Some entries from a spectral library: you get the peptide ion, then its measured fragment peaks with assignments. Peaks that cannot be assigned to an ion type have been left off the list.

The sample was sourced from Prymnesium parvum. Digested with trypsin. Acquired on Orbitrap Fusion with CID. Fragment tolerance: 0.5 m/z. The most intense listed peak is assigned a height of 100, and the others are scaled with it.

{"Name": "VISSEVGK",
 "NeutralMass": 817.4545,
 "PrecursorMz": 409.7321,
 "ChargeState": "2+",
 "peak_mz": [129.11,147.17,185.21,213.19,303.12,400.68,516.34,588.35,589.41,590.35,606.36,719.42],
 "height": [3,4,34,37,6,39,18,3,7,2,100,3],
 "ann": ["y(1)-H2O","y(1)","a(2)","b(2)","y(3)","parent-H2O++","b(5)","y(6)-H2O","y(6)-NH3","y(6)-NH3 iso1","y(6)","y(7)"]}
ID confidence: 99%

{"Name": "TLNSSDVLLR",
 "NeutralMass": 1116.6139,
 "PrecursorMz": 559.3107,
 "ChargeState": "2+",
 "peak_mz": [187.12,215.16,288.19,329.18,398.23,401.26,452.28,485.27,550.21,702.43,717.27,772.35,789.40,903.50,904.56],
 "height": [48,45,18,11,10,13,13,9,72,15,9,30,26,100,41],
 "ann": ["a(2)","b(2)","y(2)","b(3)","b(4)-H2O","y(3)","y(8)++","b(5)-H2O","parent-H2O++","y(6)","b(7)","y(7)-NH3","y(7)","y(8)","y(8) iso1"]}
ID confidence: 99%